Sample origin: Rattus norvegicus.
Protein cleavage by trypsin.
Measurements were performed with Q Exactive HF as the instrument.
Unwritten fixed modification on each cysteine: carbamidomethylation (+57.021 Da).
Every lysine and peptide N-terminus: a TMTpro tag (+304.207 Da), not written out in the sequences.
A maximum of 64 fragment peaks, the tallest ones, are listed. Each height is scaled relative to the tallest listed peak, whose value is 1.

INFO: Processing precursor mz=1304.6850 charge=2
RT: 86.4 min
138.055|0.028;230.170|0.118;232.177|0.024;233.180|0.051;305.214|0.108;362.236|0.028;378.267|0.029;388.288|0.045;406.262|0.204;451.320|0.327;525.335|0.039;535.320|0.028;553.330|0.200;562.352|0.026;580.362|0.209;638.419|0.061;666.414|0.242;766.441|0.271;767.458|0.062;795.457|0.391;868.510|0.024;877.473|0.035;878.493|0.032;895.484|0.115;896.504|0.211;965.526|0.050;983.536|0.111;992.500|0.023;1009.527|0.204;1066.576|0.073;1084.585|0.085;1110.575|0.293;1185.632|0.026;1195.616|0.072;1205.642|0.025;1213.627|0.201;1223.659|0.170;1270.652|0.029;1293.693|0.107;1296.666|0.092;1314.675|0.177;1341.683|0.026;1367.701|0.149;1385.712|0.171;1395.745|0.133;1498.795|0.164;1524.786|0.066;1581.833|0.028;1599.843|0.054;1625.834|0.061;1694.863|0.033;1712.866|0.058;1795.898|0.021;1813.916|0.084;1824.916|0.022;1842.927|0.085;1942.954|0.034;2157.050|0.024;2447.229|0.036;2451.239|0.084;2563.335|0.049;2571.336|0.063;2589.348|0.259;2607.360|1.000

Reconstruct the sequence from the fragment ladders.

Precursor neutral mass is 2607.355 Da (m/z 1304.6850, charge state 2+).

y series (read from the C-terminus; start 19.018, water plus a proton):
y1 451.320: +432.302 = K(+304.21)
y2 580.362: +129.042 = E
y3 766.441: +186.079 = W
y4 895.484: +129.043 = E
y5 1009.527: +114.043 = N
y6 1110.575: +101.048 = T
y7 1223.659: +113.084 = L/I
y9 1395.745: +172.086 = possibly A + T
y10 1524.786: +129.041 = E
y11 1625.834: +101.048 = T
y12 1712.866: +87.032 = S
y13 1813.916: +101.050 = T
y14 1942.954: +129.038 = E
From the last y ion up to MH+: 665.41 = unidentified residues

b ladder as read from the N-terminus, with a proton (1.007) as the base:
b1 406.262: +405.255 = T with the terminal +304.21
b2 553.330: +147.068 = F
b3 666.414: +113.084 = L/I
b4 795.457: +129.043 = E
b5 896.504: +101.047 = T
b6 983.536: +87.032 = S
b7 1084.585: +101.049 = T
b8 1213.627: +129.042 = E
b9 1314.675: +101.048 = T
b10 1385.712: +71.037 = A
b11 1498.795: +113.083 = L/I
b12 1599.843: +101.048 = T
b14 1842.927: +243.084 = possibly D + Q, or E + N, or G + W
Last b ion to whole peptide (MH+, less water): 747.43 = unidentified residues

The matched peptide is TFLETSTETALTNEWEK, calculated mass 2607.357 Da. These steps cannot tell L from I.

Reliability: firm
Matched peaks: b4 (795.457), y1 (451.320), y6 (1110.575), y3 (766.441), b3 (666.414), b5 (896.504), y2 (580.362), b1 (406.262), y5 (1009.527), b8 (1213.627), b2 (553.330), b9 (1314.675), b10 (1385.712), y7 (1223.659), b11 (1498.795), b10-H2O (1367.701), y9 (1395.745), y4 (895.484), b6 (983.536), cleaved tag (305.214), b9-H2O (1296.666), b7 (1084.585), b14 (1842.927), y13 (1813.916), b7-H2O (1066.576), b8-H2O (1195.616), y10 (1524.786), a4 (767.458), y11 (1625.834), a3 (638.419), y12 (1712.866), b12 (1599.843), b6-H2O (965.526), a2 (525.335), y4-H2O (877.473), y14 (1942.954), y12-H2O (1694.863), b5-H2O (878.493), a1 (378.267), b12-H2O (1581.833), b2-H2O (535.320), a8 (1185.632), y2-H2O (562.352), y7-H2O (1205.642), a5 (868.510), y5-NH3 (992.500), b14-H2O (1824.916), y13-H2O (1795.898)